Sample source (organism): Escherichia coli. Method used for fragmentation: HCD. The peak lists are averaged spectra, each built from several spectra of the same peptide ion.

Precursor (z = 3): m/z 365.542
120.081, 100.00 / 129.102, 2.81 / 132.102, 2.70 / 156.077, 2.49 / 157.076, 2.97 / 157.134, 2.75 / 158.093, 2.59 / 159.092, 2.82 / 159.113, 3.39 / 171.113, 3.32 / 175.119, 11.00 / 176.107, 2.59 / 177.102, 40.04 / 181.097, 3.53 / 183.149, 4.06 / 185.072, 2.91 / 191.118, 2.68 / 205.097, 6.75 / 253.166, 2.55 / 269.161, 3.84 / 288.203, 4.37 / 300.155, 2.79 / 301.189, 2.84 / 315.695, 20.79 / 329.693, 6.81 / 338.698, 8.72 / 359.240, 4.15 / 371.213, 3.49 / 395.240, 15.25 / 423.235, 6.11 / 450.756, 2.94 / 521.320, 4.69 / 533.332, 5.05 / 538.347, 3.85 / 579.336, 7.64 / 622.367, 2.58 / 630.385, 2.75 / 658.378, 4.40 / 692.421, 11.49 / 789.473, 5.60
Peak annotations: y(1) +L at 132.102 | y(2) +H at 269.161 | y(4) +PG at 423.235 | y(5) +R at 579.336 | y(6) +L at 692.421 | y(7) +P at 789.473 | y(7)^2 at 395.240 | b(2) +GF at 205.097 | a(2) at 177.102 | internal-PLRPG at 521.320 | internal-PLRPGH at 658.378 | imm F at 120.081
ID: GFTPLRPGHL [99%]
PTMs: none
Chemical formula: C51H79N15O12
Monoisotopic mass: 1093.6033 Da
Intensity explained: 63%